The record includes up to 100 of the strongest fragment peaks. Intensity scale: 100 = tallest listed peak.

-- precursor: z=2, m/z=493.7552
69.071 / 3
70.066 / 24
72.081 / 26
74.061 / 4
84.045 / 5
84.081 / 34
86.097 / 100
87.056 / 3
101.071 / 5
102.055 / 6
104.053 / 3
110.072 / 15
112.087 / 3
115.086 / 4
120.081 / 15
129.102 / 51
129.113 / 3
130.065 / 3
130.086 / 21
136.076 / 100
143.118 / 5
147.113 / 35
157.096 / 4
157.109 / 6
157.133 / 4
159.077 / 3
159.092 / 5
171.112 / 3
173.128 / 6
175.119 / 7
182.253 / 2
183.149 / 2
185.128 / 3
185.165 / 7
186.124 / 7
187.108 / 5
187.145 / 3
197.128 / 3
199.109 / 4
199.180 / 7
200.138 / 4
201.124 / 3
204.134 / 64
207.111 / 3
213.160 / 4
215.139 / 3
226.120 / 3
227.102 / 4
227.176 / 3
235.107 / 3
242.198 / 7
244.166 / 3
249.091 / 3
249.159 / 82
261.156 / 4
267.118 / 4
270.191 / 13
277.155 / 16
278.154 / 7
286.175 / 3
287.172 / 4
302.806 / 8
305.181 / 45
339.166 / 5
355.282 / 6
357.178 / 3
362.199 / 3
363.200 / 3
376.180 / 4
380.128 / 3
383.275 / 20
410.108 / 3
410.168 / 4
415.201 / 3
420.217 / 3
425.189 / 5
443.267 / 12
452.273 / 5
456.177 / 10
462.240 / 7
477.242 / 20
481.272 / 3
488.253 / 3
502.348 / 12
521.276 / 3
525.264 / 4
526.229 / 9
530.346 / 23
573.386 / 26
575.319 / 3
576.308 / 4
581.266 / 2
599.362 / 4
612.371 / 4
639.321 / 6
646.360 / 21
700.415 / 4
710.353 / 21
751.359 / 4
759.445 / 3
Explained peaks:
136.076  immonium Y
86.097  immonium L/I
249.159  a2+
129.102  y1-H2O+
147.113  y1+
84.081  immonium K-NH3
646.360  y6-CH4SO+
130.086  y1-NH3+
710.353  y6+
277.155  b2+
443.267  b4-H2O+
278.154  y2+
462.240  y4-CH4SO+
639.321  y5+
425.189  y3+
74.061  immonium T
380.128  int. TM(ox)M
575.319  y5-CH4SO+
286.175  int. AIT
104.053  immonium M
759.445  y7-CH4SO+
Assignment: YIAITM(ox)MK
Chance of being right: 95%
Calculated monoisotopic mass: 985.4977 Da
Error: -1.8 ppm
From protein: E3 ubiquitin-protein ligase MYCBP2 (Mycbp2, Q7TPH6)
Likely also present: SQIHDIVLVGGSTR, 3+, precursor 494.61. Ions: y1+ 175.119, y3+ 363.200, y4+ 420.217, y5+ 477.242, y6+ 576.308, b5+ 581.266

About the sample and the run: Species of origin: Mus musculus. Experimental condition: strain: NRAS-mutated mouse melanoma cells; material: cultured melanoma cells; medium: HAM F-12 with 10% fetal bovine serum; extract: anti-ARAF immunoprecipitation, on-bead tryptic digest. The digestion used trypsin. Tandem mass spectra were obtained on Q Exactive HF-X by means of HCD fragmentation.